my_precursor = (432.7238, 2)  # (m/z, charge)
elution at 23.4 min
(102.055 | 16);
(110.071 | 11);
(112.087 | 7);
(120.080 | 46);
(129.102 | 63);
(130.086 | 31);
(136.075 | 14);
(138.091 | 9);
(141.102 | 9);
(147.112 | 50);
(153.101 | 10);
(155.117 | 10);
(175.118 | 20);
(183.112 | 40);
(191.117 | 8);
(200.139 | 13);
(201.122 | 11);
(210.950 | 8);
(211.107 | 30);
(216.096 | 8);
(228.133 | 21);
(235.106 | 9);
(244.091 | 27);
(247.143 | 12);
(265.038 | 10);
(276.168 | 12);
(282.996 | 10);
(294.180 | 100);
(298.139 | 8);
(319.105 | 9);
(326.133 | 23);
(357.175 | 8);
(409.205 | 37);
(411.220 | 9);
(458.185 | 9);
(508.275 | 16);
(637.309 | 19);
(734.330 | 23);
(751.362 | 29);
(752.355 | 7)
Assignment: LNEVDFK 0.99
Modified residues: none; Precursor mass error: -6.7 ppm; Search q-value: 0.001; Measured neutral mass: 863.433 Da; Order not shown by the fragments: none
Ions assigned:
imm E 102.055
imm F 120.080
y1-H2O 129.102
y1-NH3 130.086
y1 147.112
a2 200.139
b2-NH3 211.107
int. NE-CO 216.096
b2 228.133
int. NE 244.091
y2-H2O 276.168
y2 294.180
b3 357.175
y3 409.205
int. NEVD 458.185
y4 508.275
y5 637.309
y6-NH3 734.330
y6 751.362

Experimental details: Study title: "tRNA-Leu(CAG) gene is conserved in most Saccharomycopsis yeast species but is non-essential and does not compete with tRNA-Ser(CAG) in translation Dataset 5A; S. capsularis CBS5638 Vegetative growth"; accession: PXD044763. The sample analysed here came from Saccharomycopsis capsularis. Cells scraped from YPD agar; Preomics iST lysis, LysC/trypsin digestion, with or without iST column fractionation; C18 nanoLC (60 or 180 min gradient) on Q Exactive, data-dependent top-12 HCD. Sample details: strain: CBS5638; material: cells; time: 3 days (vegetative growth); medium: YPD agar. Proteins were subjected to digestion with trypsin. Instrument: Q Exactive, HCD.